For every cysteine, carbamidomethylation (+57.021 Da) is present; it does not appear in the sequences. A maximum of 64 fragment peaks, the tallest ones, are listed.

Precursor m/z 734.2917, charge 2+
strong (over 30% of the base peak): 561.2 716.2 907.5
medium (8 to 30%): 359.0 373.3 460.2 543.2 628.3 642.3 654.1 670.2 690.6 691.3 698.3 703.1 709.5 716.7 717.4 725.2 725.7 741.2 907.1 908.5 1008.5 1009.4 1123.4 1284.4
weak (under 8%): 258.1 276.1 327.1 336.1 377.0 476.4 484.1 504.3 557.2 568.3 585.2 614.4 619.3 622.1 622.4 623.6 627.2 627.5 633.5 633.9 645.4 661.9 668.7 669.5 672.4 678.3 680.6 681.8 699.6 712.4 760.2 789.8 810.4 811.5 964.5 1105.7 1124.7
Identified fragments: 907.5 = y8, 561.2 = b5, 908.5 = y8+i, 1008.5 = y9, 1123.4 = y10, 1009.4 = y9+i, 543.2 = b5-H2O, 709.5 = y6, 460.2 = b4, 725.2 = p-H2O²⁺, 642.3 = y11²⁺, 622.4 = y5, 810.4 = y7, 327.1 = b3-H2O
First choice: SPCDTPTSSEACR (firm, 99%)
Formula: C55H90N18O25S2 | Theoretical neutral mass: 1466.5766 Da | Error: -5.3 ppm | Intensity explained: 42% | Protein match: Apple domain-containing protein (AB1Y20_016331, A0AB34ICG1) | Location: 1968-1980 | Protein's organism: Prymnesium parvum | Precursor neutral mass: 1466.569 Da

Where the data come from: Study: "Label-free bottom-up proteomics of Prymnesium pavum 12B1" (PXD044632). Taxon: Prymnesium parvum. The sample: strain: 12B1; material: lyophilized cell pellet; extract: tryptic peptides (urea/SDS lysate). Cleaved with trypsin. The fragmentation method was CID, and the measurements were made on Orbitrap Fusion. Fragment tolerance: 0.5 m/z.